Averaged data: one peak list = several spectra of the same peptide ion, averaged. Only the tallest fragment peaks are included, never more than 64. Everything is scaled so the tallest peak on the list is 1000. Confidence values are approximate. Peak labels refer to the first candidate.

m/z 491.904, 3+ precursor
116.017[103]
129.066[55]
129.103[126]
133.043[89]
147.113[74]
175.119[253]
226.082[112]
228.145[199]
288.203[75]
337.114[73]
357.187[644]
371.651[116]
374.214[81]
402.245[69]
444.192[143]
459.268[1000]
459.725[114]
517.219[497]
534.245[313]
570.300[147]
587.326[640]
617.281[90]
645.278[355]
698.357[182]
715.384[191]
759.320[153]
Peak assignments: 175.119 y1; 288.203 y2; 402.245 y3; 459.268 y4; 587.326 y5; 715.384 y6; 228.145 b2; 357.187 b3; 517.219 b4; 645.278 b5; 759.320 b6; 444.192 b7++; 570.300 y5-NH3; 698.357 y6-NH3; 371.651 b6-NH3++; 617.281 a5; 133.043 imm. C(cam)
Matches:
- RAEC[Carbamidomethyl]QNQQGNLR	almost certain, 99%
Modifications: carbamidomethylation on C4
Monoisotopic mass: 1472.6903 Da
Matched intensity: 82%
Backbone bonds with an ion: 10 of 11
Order taken from the database: R1-A2

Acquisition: In terms of species, the sample is from Escherichia coli. Peptides were fragmented with HCD.